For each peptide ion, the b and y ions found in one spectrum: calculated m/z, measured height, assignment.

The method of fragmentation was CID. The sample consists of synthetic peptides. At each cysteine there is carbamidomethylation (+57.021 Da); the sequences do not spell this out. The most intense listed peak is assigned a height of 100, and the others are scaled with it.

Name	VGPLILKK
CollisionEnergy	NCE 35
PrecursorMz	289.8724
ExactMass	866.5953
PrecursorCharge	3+
"mz","int","Annotation"
"384.771","100","y7++"
"356.260","46","y6++"
"157.097","10","b2"
"388.292","3","y3"
"367.234","2","b4"
"147.113","1","y1"
//

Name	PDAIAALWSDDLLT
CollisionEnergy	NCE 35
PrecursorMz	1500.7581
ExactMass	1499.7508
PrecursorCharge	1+
"mz","int","Annotation"
"1381.700","100","b13"
"1268.616","82","b12"
"1155.532","39","b11"
"838.446","25","b8"
"652.366","18","b7"
"1040.505","15","b10"
"925.478","9","b9"
"849.399","6","y7"
"539.282","5","b6"
"962.483","4","y8"
"468.245","2","b5"
"1033.520","2","y9"
"1104.557","2","y10"
//

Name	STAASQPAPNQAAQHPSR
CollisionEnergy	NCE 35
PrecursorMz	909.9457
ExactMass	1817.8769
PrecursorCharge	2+
"mz","int","Annotation"
"1273.640","100","y12"
"1105.550","40","y10"
"1460.688","19","b15"
"359.204","16","y3"
"637.323","14","y12++"
"496.263","12","y4"
"695.358","8","y6"
"766.395","8","y7"
"553.279","7","y10++"
"815.906","7","y16++"
"624.321","6","y5"
"744.869","6","y14++"
"780.387","6","y15++"
"1176.587","6","y11"
"1323.629","5","b14"
"714.342","4","b8"
"331.161","3","b4"
"546.252","3","b6"
"894.454","3","y8"
"1488.730","3","y14"
"643.305","2","b7"
"866.430","2","y17++"
"1124.533","2","b12"
"1195.570","2","b13"
"1401.698","2","y13"
"1644.772","2","b17"
"418.193","1","b5"
"701.353","1","y13++"
"1053.496","1","b11"
//

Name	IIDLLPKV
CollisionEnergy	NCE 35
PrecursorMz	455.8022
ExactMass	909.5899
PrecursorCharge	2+
"mz","int","Annotation"
"684.429","100","y6"
"343.234","30","y3"
"227.175","28","b2"
"342.202","26","b3"
"568.370","14","b5"
"569.402","13","y5"
"397.263","5","b7++"
"797.513","5","y7"
"246.181","4","y2"
"228.663","2","y4++"
"793.518","2","b7"
"665.423","1","b6"
//

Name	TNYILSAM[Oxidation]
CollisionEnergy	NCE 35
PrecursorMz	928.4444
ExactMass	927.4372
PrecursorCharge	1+
"mz","int","Annotation"
"763.398","100","b7"
"605.329","59","b5"
"692.361","36","b6"
"437.206","31","y4"
"492.245","17","b4"
"550.291","16","y5"
"713.354","9","y6"
"324.122","6","y3"
"379.161","4","b3"
"827.397","4","y7"
//

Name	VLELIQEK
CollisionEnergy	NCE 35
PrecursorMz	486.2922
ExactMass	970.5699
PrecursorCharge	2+
"mz","int","Annotation"
"759.425","100","y6"
"213.160","30","b2"
"630.382","27","y5"
"517.298","20","y4"
"455.286","14","b4"
"342.202","11","b3"
"404.214","11","y3"
"568.370","9","b5"
"436.758","6","y7++"
"872.509","6","y7"
"696.429","4","b6"
"276.155","3","y2"
"380.216","3","y6++"
"825.472","3","b7"
"147.113","1","y1"
//

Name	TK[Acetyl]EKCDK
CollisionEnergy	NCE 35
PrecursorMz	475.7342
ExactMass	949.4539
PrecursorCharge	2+
"mz","int","Annotation"
"679.308","100","y5"
"272.160","46","b2"
"804.356","44","b6"
"422.170","40","y3"
"425.210","36","y6++"
"401.203","22","b3"
"550.265","18","y4"
"689.329","14","b5"
"262.140","8","y2"
"529.298","4","b4"
"340.158","3","y5++"
"147.113","2","y1"
//

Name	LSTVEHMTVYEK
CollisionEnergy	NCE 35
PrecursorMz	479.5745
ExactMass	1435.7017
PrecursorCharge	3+
"mz","int","Annotation"
"618.800","100","y10++"
"662.316","51","y11++"
"667.341","23","b6"
"568.276","11","y9++"
"201.123","8","b2"
"518.742","8","y8++"
"645.805","3","b11++"
"385.691","2","y6++"
"401.239","2","b4"
"454.221","2","y7++"
"639.335","2","y5"
//

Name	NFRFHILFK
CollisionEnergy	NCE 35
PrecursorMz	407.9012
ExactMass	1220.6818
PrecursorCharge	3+
"mz","int","Annotation"
"351.677","100","b5++"
"520.349","83","y4"
"402.742","59","y6++"
"538.295","59","b8++"
"554.327","46","y8++"
"480.793","39","y7++"
"464.761","35","b7++"
"702.347","28","b5"
"260.678","24","y4++"
"294.181","20","y2"
"329.208","15","y5++"
"147.113","9","y1"
"147.594","4","y2++"
"262.119","4","b2"
"418.220","4","b3"
"565.288","4","b4"
"815.431","4","b6"
"209.614","2","b3++"
"283.148","2","b4++"
"657.408","2","y5"
//

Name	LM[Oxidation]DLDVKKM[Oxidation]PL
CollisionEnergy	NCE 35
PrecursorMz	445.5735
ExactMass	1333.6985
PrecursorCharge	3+
"mz","int","Annotation"
"366.228","100","y6++"
"604.265","32","b5"
"537.797","30","y9++"
"611.315","27","y10++"
"261.127","9","b2"
"480.265","8","b8++"
"376.190","5","y3"
"504.285","3","y4"
"229.155","2","y2"
"316.694","2","y5++"
"489.238","2","b4"
"602.309","2","b10++"
"553.783","1","b9++"
//

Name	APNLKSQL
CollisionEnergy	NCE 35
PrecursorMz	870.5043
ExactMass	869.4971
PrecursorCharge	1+
"mz","int","Annotation"
"739.410","100","b7"
"524.319","98","b5"
"396.224","66","b4"
"611.351","54","b6"
"475.287","36","y4"
"588.372","36","y5"
"702.414","36","y6"
"283.140","9","b3"
"799.467","9","y7"
"347.193","2","y3"
//

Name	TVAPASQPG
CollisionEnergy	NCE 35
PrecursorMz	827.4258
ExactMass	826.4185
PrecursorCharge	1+
"mz","int","Annotation"
"655.341","100","b7"
"556.273","45","y6"
"627.310","21","y7"
"527.282","2","b6"
"440.250","1","b5"
//

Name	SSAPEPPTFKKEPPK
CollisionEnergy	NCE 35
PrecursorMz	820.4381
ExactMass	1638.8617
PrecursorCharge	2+
"mz","int","Annotation"
"584.840","100","y10++"
"697.888","75","y12++"
"1168.672","66","y10"
"1299.658","49","b12"
"341.218","28","y3"
"733.406","24","y13++"
"747.385","12","b14++"
"698.859","10","b13++"
"1170.615","8","b11"
"1071.620","7","y9"
"1394.768","7","y12"
"472.204","6","b5"
"470.261","4","y4"
"726.451","4","y6"
"767.357","4","b8"
"873.519","4","y7"
"1297.715","4","y11"
"1396.711","4","b13"
"244.166","3","y2"
"598.356","3","y5"
"776.922","3","y14++"
"487.787","2","y8++"
"521.764","2","b10++"
"536.313","2","y9++"
"585.811","2","b11++"
"914.425","2","b9"
"974.567","2","y8"
"1493.763","2","b14"
"343.161","1","b4"
"649.361","1","y11++"
"1465.805","1","y13"
//

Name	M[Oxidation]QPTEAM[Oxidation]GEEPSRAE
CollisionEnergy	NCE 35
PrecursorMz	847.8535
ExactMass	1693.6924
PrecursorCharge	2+
"mz","int","Annotation"
"559.283","100","y5"
"821.317","69","b7"
"710.306","66","y13++"
"1419.606","56","y13"
"688.326","44","y6"
"1136.423","44","b10"
"817.369","34","y7"
"874.390","30","y8"
"774.327","29","b14++"
"276.101","23","b2"
"1021.425","23","y9"
"1007.381","20","b9"
"738.808","17","b13++"
"1092.463","16","y10"
"611.256","9","y11++"
"674.281","8","b6"
"375.199","6","y3"
"878.338","6","b8"
"373.154","4","b3"
"1221.505","4","y11"
//